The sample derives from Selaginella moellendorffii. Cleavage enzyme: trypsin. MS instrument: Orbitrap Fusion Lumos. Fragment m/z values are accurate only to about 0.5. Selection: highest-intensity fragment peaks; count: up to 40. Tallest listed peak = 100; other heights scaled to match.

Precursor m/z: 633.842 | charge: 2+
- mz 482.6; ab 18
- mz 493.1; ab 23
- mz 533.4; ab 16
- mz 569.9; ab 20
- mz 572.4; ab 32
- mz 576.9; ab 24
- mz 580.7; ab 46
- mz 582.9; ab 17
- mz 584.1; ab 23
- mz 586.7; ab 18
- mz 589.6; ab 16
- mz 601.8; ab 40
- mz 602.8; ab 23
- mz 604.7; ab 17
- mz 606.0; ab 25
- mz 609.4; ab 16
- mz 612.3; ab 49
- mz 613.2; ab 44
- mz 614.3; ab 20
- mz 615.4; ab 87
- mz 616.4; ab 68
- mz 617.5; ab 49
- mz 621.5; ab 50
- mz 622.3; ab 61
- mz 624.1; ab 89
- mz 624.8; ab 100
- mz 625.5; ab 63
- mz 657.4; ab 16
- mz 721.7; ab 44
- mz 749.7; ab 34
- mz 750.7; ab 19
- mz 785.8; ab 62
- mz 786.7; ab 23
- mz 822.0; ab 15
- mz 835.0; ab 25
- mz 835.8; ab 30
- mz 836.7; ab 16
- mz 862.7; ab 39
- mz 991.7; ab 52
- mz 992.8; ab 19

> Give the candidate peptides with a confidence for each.
1) M[+15.9949]KEIAEVFVGK | secure, 99%

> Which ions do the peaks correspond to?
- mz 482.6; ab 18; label ?
- mz 493.1; ab 23; label ?
- mz 533.4; ab 16; label ?
- mz 569.9; ab 20; label ?
- mz 572.4; ab 32; label ?
- mz 576.9; ab 24; label ?
- mz 580.7; ab 46; label ?
- mz 582.9; ab 17; label ?
- mz 584.1; ab 23; label ?
- mz 586.7; ab 18; label ?
- mz 589.6; ab 16; label b5
- mz 601.8; ab 40; label ?
- mz 602.8; ab 23; label ?
- mz 604.7; ab 17; label ?
- mz 606.0; ab 25; label ?
- mz 609.4; ab 16; label ?
- mz 612.3; ab 49; label ?
- mz 613.2; ab 44; label ?
- mz 614.3; ab 20; label ?
- mz 615.4; ab 87; label ?
- mz 616.4; ab 68; label ?
- mz 617.5; ab 49; label ?
- mz 621.5; ab 50; label ?
- mz 622.3; ab 61; label ?
- mz 624.1; ab 89; label ?
- mz 624.8; ab 100; label precursor-H2O^2
- mz 625.5; ab 63; label ?
- mz 657.4; ab 16; label ?
- mz 721.7; ab 44; label ?
- mz 749.7; ab 34; label y7
- mz 750.7; ab 19; label y7 M+1
- mz 785.8; ab 62; label ?
- mz 786.7; ab 23; label ?
- mz 822.0; ab 15; label ?
- mz 835.0; ab 25; label ?
- mz 835.8; ab 30; label ?
- mz 836.7; ab 16; label ?
- mz 862.7; ab 39; label y8
- mz 991.7; ab 52; label y9
- mz 992.8; ab 19; label y9 M+1

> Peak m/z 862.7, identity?
The annotation at m/z 862.7 is y8, which stands for the last 8 residues (IAEVFVGK), charge 1+.

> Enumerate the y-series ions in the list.
y7, y8 and y9.